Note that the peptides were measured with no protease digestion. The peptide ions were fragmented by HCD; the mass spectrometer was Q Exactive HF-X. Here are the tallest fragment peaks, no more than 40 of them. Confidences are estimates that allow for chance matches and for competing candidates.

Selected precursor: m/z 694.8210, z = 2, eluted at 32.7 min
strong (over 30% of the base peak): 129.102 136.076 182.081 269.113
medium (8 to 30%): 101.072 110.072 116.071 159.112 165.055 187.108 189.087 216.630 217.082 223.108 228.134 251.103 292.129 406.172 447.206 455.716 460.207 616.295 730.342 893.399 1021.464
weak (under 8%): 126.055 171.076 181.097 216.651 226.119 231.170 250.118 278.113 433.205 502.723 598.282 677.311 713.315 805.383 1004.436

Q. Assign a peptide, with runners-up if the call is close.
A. TDKDGVNYQVSY
How sure: high, 99%
Not ruled out: none in contention

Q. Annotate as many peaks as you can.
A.
101.072 Imm-Q
136.076 Imm-Y
159.112 internal VS-CO
182.081 y1
187.108 internal VS
189.087 a2
217.082 b2
228.134 internal QV
250.118 internal NY-CO
251.103 y2-H2O
269.113 y2
278.113 internal NY
292.129 internal YQ
406.172 internal NYQ
447.206 b8++
460.207 b4
502.723 b9-NH3++
598.282 b6-H2O
616.295 b6
713.315 b7-NH3
730.342 b7
893.399 b8
1004.436 b9-NH3
1021.464 b9

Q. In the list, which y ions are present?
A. y1 and y2.

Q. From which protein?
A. Uncharacterized protein (HERILL_LOCUS6160, A0A7R8UMF6), residues 77 to 88.

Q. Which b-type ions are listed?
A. b2, b4, b6, b7, b8 and b9.

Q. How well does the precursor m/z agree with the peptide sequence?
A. We calculate m/z 694.8201, so the error is +1.3 ppm.